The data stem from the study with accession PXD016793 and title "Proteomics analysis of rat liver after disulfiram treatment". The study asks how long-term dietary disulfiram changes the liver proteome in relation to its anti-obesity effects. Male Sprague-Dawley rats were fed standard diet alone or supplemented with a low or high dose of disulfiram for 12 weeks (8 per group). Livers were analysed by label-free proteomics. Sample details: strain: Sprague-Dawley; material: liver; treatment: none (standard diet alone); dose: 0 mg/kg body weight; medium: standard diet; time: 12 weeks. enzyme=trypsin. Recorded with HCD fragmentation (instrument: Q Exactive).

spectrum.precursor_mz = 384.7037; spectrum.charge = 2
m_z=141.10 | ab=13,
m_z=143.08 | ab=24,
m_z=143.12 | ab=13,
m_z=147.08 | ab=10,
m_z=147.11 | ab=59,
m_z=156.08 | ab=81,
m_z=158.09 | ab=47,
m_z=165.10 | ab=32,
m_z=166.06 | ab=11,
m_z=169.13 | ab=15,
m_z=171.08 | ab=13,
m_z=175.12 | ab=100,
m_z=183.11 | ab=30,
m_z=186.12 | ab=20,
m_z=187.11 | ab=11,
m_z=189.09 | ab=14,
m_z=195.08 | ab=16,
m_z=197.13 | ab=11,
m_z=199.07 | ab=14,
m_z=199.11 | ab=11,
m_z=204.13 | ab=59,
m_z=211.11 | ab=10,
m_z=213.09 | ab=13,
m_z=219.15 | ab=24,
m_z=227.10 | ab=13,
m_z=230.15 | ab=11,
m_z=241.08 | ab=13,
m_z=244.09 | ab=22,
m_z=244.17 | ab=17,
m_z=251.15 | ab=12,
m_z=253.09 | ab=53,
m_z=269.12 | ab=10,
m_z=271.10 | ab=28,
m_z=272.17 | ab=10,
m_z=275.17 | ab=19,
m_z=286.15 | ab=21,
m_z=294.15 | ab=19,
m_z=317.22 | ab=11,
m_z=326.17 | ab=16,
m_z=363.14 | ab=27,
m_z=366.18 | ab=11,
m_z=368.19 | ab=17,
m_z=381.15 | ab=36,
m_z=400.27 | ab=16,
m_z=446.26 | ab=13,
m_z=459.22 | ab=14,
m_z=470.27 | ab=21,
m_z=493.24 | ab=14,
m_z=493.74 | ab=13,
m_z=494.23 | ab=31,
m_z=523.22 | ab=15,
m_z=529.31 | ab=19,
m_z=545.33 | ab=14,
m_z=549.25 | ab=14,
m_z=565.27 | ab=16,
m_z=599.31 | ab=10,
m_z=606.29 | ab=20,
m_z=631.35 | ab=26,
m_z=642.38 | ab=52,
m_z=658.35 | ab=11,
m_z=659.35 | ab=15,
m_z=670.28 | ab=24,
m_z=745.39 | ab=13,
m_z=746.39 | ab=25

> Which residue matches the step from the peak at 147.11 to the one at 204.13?
The spacing of 57.02 matches glycine (G), whose residue mass is 57.02.

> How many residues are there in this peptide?
The peptide has 7 residues.

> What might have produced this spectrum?
1. HDQLAGK, 98%

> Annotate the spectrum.
147.11 (y1), 186.12 (y2-H2O), 187.11 (y2-NH3), 204.13 (y2), 253.09 (b2), 275.17 (y3), 363.14 (b3-H2O), 381.15 (b3), 494.23 (b4), 565.27 (b5), 631.35 (y6)